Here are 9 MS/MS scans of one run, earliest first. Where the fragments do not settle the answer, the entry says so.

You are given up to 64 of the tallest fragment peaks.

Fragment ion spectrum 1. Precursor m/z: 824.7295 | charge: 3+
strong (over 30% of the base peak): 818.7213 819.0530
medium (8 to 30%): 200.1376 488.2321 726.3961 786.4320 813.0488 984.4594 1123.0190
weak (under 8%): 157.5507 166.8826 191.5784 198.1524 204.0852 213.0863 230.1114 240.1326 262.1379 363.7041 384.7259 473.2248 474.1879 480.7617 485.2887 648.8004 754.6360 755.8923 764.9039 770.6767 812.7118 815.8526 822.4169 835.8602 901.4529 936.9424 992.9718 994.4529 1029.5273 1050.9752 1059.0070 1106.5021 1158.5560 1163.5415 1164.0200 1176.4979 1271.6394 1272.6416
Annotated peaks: 262.1379: y2, 488.2321: y4, 786.4320: y7, 901.4529: y8, 1158.5560: y10, 1271.6394: y11, 936.9424: y16^2, 994.4529: y17^2, 1123.0190: y19^2, 992.9718: b17^2, 1163.5415: b20^2, 755.8923: y13-NH3^2, 648.8004: b11-H2O^2, 984.4594: b17-NH3^2, 200.1376: a2, 818.7213: p-H2O^3, 819.0530: p-NH3^3, 1272.6416: y11+i
Hits:
1) QVEKN(+0.98)DDDQKIEQDGIKPEDK, probability 75%
2) QVEKNDDDQ(+0.98)KIEQDGIKPEDK, probability 25%
Measured neutral mass: 2471.167 Da

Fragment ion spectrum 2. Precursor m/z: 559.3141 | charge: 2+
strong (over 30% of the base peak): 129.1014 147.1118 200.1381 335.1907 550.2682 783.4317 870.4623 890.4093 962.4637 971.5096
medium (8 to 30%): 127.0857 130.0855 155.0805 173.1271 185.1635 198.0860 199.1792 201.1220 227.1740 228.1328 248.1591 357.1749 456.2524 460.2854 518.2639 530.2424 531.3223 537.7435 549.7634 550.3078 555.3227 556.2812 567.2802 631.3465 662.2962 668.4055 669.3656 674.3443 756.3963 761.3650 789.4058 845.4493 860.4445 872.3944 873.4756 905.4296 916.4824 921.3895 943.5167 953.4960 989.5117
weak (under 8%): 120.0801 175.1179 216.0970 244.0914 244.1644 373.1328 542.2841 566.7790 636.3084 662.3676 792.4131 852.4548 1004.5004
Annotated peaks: 147.1118: y1, 248.1591: y2, 335.1907: y3, 662.3676: y6, 456.2524: b3, 555.3227: b4, 668.4055: b5, 783.4317: b6, 870.4623: b7, 971.5096: b8, 129.1014: y1-H2O, 130.0855: y1-NH3, 852.4548: b7-H2O, 953.4960: b8-H2O, 943.5167: a8, 550.3078: p-H2O^2
Hits:
1) (+57.02)-RLEVLDSTK, probability 40%
2) RLE(+57.02)VLDSTK, probability 15%
3) none of these, probability 45%
Measured neutral mass: 1116.614 Da

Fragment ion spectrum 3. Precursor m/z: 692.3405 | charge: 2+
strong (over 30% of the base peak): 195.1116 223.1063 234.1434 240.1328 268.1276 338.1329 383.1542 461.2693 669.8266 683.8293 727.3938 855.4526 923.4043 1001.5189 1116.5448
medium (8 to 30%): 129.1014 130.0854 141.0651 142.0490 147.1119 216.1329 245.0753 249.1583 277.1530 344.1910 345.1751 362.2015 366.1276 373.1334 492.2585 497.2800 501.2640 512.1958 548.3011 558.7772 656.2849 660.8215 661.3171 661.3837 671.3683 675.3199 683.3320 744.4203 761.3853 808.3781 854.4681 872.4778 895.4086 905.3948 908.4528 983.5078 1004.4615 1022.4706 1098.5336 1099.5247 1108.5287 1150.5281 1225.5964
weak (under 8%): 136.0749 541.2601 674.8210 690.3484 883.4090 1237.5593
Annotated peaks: none
Hits: no confident match
Measured neutral mass: 1382.666 Da

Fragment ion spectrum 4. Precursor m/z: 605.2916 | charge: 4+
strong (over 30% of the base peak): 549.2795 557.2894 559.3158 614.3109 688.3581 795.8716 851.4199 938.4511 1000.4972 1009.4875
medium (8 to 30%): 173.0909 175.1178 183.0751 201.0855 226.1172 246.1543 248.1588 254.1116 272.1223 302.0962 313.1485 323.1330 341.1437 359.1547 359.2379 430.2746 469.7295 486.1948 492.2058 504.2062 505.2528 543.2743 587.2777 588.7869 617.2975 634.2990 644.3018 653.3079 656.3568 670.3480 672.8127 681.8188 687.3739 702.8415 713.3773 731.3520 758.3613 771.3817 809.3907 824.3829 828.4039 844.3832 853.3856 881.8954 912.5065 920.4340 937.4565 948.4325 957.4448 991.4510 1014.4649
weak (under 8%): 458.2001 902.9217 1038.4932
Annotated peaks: none
Hits: no confident match
Measured neutral mass: 2417.137 Da

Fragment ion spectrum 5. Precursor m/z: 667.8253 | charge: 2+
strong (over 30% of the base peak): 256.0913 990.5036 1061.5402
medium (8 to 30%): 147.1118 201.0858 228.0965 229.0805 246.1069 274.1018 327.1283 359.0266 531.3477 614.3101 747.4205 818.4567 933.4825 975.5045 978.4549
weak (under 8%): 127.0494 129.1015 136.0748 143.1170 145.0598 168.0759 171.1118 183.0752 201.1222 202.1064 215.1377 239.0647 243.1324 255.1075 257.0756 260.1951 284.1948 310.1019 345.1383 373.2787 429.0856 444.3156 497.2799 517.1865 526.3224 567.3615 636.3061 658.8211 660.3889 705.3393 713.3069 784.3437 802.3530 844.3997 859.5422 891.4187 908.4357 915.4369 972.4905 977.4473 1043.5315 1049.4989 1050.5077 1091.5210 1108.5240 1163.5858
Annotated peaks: 147.1118: y1, 260.1951: y2, 373.2787: y3, 444.3156: y4, 531.3477: y5, 660.3889: y6, 747.4205: y7, 818.4567: y8, 933.4825: y9, 990.5036: y10, 1061.5402: y11, 274.1018: b2, 345.1383: b3, 517.1865: b5, 129.1015: y1-H2O, 972.4905: y10-H2O, 1043.5315: y11-H2O, 256.0913: b2-H2O, 327.1283: b3-H2O, 145.0598: a1, 246.1069: a2, 658.8211: p-H2O^2
Hits:
1) (+57.02)-DTAGDASESALLK, probability 65%
2) D(+57.02)TAGDASESALLK, probability 5%
3) none of these, probability 30%
Measured neutral mass: 1333.636 Da

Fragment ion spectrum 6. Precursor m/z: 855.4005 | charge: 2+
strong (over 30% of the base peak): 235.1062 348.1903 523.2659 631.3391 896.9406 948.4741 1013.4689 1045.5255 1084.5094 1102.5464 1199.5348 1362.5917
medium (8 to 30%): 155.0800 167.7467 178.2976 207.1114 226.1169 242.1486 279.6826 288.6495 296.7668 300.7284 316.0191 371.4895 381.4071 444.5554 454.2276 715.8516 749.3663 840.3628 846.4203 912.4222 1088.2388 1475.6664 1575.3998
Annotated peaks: 749.3663: y6, 912.4222: y7, 1013.4689: y8, 1084.5094: y9, 1199.5348: y10, 1362.5917: y11, 1475.6664: y12, 235.1062: b2, 348.1903: b3, 207.1114: a2
Hits:
1) YALYDATYETK(+27.99)ESK, probability 45%
2) YALYDATYETKESK(+27.99), probability 40%
3) none of these, probability 15%
Measured neutral mass: 1708.786 Da

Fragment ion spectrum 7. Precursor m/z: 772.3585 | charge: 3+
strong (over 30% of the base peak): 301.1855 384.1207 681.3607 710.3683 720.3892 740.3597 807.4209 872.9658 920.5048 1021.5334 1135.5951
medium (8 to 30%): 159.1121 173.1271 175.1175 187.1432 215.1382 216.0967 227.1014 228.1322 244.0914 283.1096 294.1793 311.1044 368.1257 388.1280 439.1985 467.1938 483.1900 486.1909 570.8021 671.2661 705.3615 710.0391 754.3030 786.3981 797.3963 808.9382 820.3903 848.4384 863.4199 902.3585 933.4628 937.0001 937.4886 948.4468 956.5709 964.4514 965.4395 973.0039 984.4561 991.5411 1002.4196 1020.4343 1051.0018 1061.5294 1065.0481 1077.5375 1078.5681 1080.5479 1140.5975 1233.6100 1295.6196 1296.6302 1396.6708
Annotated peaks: 294.1793: y2, 720.3892: y6, 807.4209: y7, 920.5048: y8, 991.5411: y9, 1078.5681: y10, 1135.5951: y11, 1295.6196: y12, 1396.6708: y13, 244.0914: b2, 486.1909: b4, 671.2661: b6, 1020.4343: b9, 754.3030: b7-H2O, 902.3585: b8-NH3, 1002.4196: b9-H2O, 216.0967: a2, 1296.6302: y12+i
Hits:
1) (+57.02)-GENQGQTFTC(+57.02)GSALSPITDFK, probability 55%
2) GE(+57.02)NQGQTFTC(+57.02)GSALSPITDFK, probability 10%
3) none of these, probability 35%
Measured neutral mass: 2314.054 Da

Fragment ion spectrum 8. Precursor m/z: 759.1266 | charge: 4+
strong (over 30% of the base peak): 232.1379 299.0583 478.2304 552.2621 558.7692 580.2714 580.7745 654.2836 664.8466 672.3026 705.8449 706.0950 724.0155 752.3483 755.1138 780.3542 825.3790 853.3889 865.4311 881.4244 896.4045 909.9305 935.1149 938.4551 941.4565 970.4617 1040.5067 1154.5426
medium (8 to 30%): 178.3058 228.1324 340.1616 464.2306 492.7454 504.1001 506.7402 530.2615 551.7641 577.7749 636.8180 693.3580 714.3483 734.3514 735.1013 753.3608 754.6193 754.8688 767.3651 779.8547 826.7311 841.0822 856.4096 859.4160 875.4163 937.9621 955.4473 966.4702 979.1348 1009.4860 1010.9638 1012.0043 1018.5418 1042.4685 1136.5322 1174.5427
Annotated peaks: none
Hits: unidentified
Measured neutral mass: 3032.477 Da

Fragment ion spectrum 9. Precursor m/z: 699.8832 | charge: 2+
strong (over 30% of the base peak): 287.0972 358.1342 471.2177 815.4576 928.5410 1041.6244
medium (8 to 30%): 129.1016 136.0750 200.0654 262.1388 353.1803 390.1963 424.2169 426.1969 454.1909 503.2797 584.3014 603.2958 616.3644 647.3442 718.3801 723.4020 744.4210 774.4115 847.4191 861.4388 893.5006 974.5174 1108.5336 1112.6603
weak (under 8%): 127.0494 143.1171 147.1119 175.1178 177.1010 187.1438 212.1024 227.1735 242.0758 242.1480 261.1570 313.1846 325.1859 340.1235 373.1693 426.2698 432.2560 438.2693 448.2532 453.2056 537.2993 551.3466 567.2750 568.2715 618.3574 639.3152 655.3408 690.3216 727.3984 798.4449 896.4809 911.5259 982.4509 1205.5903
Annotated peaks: 147.1119: y1, 262.1388: y2, 390.1963: y3, 503.2797: y4, 616.3644: y5, 744.4210: y6, 815.4576: y7, 928.5410: y8, 1041.6244: y9, 1112.6603: y10, 287.0972: b2, 358.1342: b3, 471.2177: b4, 584.3014: b5, 655.3408: b6, 896.4809: b8, 129.1016: y1-H2O, 373.1693: y3-NH3, 727.3984: y6-NH3, 340.1235: b3-H2O, 453.2056: b4-H2O, 454.1909: b4-NH3, 567.2750: b5-NH3, 227.1735: internal LL, 242.1480: internal QL, 313.1846: internal LAQ, 426.2698: internal LLAQ
Hits:
1) (+57.02)-DNALLAQLIQDK, probability 55%
2) D(+57.02)NALLAQLIQDK, probability 15%
3) none of these, probability 30%
Measured neutral mass: 1397.752 Da

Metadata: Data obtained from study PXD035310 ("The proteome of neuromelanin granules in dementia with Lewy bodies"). This sample is of Homo sapiens origin. Laser microdissected neuromelanin granules or surrounding substantia nigra tissue; formic acid, sonication, DTT/iodoacetamide, trypsin digestion; nano LC C18 105 min gradient on Orbitrap Fusion Lumos, DDA with HCD or PRM; label-free quantification. Peptides were generated by digestion with trypsin. Measured on Orbitrap Fusion Lumos (HCD).